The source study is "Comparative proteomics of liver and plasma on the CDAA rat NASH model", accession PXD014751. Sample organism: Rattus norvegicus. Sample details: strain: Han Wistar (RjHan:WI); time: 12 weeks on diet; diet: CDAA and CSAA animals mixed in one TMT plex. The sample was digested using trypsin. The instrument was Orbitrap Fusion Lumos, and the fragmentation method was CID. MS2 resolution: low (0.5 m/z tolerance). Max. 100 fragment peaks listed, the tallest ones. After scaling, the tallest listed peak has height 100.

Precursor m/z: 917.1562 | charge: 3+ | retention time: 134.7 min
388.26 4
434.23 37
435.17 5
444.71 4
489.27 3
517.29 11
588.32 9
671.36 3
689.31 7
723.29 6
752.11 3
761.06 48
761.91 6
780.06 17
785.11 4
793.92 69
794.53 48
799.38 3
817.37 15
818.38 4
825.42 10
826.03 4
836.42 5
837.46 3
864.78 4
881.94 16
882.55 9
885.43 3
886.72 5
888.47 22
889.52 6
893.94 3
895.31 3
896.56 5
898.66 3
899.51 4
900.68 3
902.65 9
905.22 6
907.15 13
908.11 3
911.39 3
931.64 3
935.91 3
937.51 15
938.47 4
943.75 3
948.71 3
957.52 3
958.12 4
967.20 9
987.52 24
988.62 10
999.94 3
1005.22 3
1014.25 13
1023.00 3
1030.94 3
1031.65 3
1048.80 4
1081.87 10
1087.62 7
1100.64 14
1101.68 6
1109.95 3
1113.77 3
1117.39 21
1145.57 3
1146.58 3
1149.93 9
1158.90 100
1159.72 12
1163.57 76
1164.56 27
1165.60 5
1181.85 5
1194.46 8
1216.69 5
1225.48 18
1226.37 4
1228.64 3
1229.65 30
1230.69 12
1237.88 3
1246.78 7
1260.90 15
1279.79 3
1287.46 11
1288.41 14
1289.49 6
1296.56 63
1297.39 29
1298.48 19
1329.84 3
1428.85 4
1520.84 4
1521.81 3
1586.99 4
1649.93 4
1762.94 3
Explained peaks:
y4+: 434.23
y7+: 723.29
y8+: 836.42
y9+: 937.51
y11+: 1163.57
y12+: 1520.84
y12++: 761.06
y13+: 1649.93
y13++: 825.42
y14+: 1762.94
y14++: 881.94
y15++: 931.64
y16++: 967.20
y18++: 1081.87
y19++: 1117.39
y20++: 1181.85
y21++: 1225.48
b2+: 388.26
b3+: 517.29
b4+: 588.32
b5+: 689.31
b7+: 888.47
b8+: 987.52
b9+: 1100.64
b10+: 1229.65
b11+: 1586.99
b11++: 793.92
b13++: 907.15
b14++: 957.52
b15++: 1014.25
b18++: 1158.90
b19++: 1194.46
b20++: 1237.88
b21++: 1288.41
y11-H2O+: 1145.57
b5-H2O+: 671.36
b6-H2O+: 799.38
a3+: 489.27
b6+ or y21+++: 817.37
y4+ 13C: 435.17
y8+ 13C: 837.46
b7+ 13C: 889.52
y9+ 13C: 938.47
b8+ 13C: 988.62
b9+ 13C: 1101.68
y11+ 13C: 1164.56
b10+ 13C: 1230.69
y12+ 13C: 1521.81
Interpretation: (+229.16)-ASEATQAVLEK(+229.16)PETLSSDASTR
How sure: 0.99
PTMs: a TMT 6/10/11-plex tag on the N-terminus and a TMT 6/10/11-plex tag on K11
Molecular formula: C110[13C]8H199N29[15N]2O43
Monoisotopic mass: 2748.4547 Da
Error: -2.9 ppm
Protein's organism: Rattus norvegicus
Termini: one end was not made by the enzyme
Stretches of unproven order: P12-E13, S16-D18